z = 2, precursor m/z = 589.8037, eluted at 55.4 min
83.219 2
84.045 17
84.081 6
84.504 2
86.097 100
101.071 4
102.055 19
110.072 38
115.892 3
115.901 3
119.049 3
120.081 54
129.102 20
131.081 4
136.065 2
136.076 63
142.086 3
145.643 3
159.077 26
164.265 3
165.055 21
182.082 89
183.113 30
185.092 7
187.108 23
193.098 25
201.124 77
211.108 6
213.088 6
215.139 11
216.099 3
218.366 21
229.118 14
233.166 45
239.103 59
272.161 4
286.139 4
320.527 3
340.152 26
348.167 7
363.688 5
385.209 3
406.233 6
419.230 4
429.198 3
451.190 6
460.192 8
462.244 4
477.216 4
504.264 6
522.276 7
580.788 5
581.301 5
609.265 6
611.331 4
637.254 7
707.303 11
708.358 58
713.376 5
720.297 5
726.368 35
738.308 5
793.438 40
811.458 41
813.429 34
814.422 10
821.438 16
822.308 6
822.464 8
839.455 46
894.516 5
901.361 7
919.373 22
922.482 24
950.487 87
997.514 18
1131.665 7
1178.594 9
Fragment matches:
m/z 182.082: y1
m/z 239.103: y2
m/z 340.152: y3
m/z 813.429: y7
m/z 950.487: y8
m/z 229.118: b2
m/z 522.276: b4
m/z 726.368: b6
m/z 363.688: b6²⁺
m/z 839.455: b7
m/z 997.514: b9
m/z 211.108: b2-H2O
m/z 348.167: b3-H2O
m/z 504.264: b4-H2O
m/z 708.358: b6-H2O
m/z 821.438: b7-H2O
m/z 922.482: b8-H2O
m/z 462.244: b8-NH3²⁺
m/z 102.055: a1
m/z 201.124: a2
m/z 811.458: a7
m/z 580.788: prec-H2O²⁺
m/z 1178.594: prec
m/z 131.081: internal TG-CO
m/z 159.077: internal TG
m/z 215.139: internal IT
m/z 272.161: internal GIT
m/z 419.230: internal FGIT
m/z 84.045: immonium E-H2O
m/z 86.097: immonium L/I
m/z 110.072: immonium H
m/z 120.081: immonium F
m/z 136.076: immonium Y
Suggested sequence: EVHRFGITGY 0.99
Molecular formula: C54H79N15O15
Calculated monoisotopic mass: 1177.5880 Da
Mass error: +4.1 ppm
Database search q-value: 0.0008
From protein: 40S small subunit processome assembly factor 1 (FSAF1, Q8NDD1)
Position in protein: 174-183
Protein's organism: Homo sapiens
Measured neutral mass: 1177.593 Da
Residues the ladder does not order: E1-V2, F5-G6

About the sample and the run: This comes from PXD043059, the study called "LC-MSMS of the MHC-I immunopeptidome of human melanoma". Species sampled: Homo sapiens. Sample conditions: extract: MHC class I immunoprecipitated peptides. Note that the peptides were measured with no protease digestion. Mass spectrometer: orbitrap.